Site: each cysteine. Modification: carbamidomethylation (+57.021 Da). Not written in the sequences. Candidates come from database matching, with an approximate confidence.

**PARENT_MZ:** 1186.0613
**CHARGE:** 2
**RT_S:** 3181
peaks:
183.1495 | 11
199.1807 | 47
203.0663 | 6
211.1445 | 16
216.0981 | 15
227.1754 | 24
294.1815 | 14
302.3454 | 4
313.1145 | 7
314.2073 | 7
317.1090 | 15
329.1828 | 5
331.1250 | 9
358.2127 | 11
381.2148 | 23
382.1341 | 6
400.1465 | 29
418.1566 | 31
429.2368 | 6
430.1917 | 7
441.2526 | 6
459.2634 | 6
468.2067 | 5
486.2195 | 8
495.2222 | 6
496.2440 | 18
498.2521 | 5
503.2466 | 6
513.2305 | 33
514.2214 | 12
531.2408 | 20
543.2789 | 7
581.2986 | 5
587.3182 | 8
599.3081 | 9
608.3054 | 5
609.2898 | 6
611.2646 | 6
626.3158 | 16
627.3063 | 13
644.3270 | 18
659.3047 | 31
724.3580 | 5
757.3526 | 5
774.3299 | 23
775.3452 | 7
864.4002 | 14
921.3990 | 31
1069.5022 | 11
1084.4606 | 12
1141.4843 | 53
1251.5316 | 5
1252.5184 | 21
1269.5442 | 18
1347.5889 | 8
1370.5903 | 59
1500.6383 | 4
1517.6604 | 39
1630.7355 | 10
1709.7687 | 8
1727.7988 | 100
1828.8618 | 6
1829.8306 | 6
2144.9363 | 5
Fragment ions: {"y2+ +FK": 294.18, "y3+ +S": 381.21, "y4+ +D": 496.24, "y5+ +Y": 659.30, "y6+ +D": 774.33, "y7+ +F": 921.40, "y8+ +Y": 1084.46, "y9+ +G": 1141.48, "y10+ +Q": 1269.54, "y11+ +T": 1370.59, "y12+ +F": 1517.66, "y13+ +L": 1630.74, "y14+ +P": 1727.80, "y14++": 864.40, "y15+ +T": 1828.86, "y18+ +SDN": 2144.94, "b2+ +II": 227.18, "b3+ +S": 314.21, "b4+ +D": 429.24, "b5+ +N": 543.28, "b6+ +T": 644.33, "y10-H2O+": 1251.53, "y10-NH3+": 1252.52, "y12-NH3+": 1500.64, "y14-H2O+": 1709.77, "b6-H2O+": 626.32, "b6-NH3+": 627.31, "b7-NH3+": 724.36, "a2+": 199.18, "internal PL-CO": 183.15, "internal SD": 203.07, "internal PL": 211.14, "internal NT": 216.10, "internal DNT-H2O": 313.11, "internal SDN": 317.11, "internal DNT": 331.13, "internal PLF": 358.21, "internal SDNT": 418.16, "internal ISDN": 430.19, "internal TPLF": 459.26, "internal PLFTQ": 587.32}
Matches:
  IISDNTPLFTQGYFDYDSFK: very strong, 99%
Chemical formula: C111H155N23O35
Calculated mass: 2370.1056 Da
Mass error: +1.0 ppm
Matched intensity: 78%
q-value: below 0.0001
Protein match: Pyruvate dehydrogenase (Ferredoxin/flavodoxin-dependent) (QR46_1014, A0A132NY12)
Residues: 443-462
Measured neutral mass: 2370.108 Da

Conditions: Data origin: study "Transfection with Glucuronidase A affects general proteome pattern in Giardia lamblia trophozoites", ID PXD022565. The material is from Giardia duodenalis assemblage B. The study tests how stable transfection with a plasmid expressing a foreign gene (E. coli glucuronidase A, GusA, with a puromycin resistance marker) changes the whole proteome of Giardia lamblia WBC6 trophozoites. Untransfected and GusA-transfected trophozoites were compared by label-free shotgun proteomics with three biological replicates each and three repeat injections. Experimental condition: strain: WBC6; material: trophozoites; genotype: wild type (untransfected); medium: modified TYI-S-33. Protease used: trypsin. Instrument and fragmentation method: Q Exactive HF, HCD.